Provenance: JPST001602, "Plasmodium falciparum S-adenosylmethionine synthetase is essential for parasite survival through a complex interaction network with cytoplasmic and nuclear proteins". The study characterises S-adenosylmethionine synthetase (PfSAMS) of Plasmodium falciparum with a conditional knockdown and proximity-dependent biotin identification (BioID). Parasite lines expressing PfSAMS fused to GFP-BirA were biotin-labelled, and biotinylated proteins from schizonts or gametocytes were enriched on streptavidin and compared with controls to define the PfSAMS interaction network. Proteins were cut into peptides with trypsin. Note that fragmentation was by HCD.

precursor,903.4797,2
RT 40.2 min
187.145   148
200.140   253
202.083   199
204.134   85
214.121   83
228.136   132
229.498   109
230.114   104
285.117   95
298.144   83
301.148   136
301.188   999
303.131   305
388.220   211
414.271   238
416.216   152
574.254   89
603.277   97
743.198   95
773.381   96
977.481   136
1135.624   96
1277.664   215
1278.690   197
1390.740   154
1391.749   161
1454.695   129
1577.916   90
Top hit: TSNIINFESLC[+57.0215]IIPGK (fairly high)
Modifications: carbamidomethylation on C11 | Elemental formula: C80H132N20O25S | Explained intensity: 67% | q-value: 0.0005 | Measured neutral mass: 1804.945 Da
Fragment matches:
200.140 → NI-CO internal
202.083 → SN internal
204.134 → y2
228.136 → NI internal
285.117 → b3-H2O
301.188 → y3
303.131 → b3
388.220 → a4
414.271 → y4
416.216 → b4
773.381 → b7-NH3
1277.664 → y11
1390.740 → y12
1391.749 → y12 iso1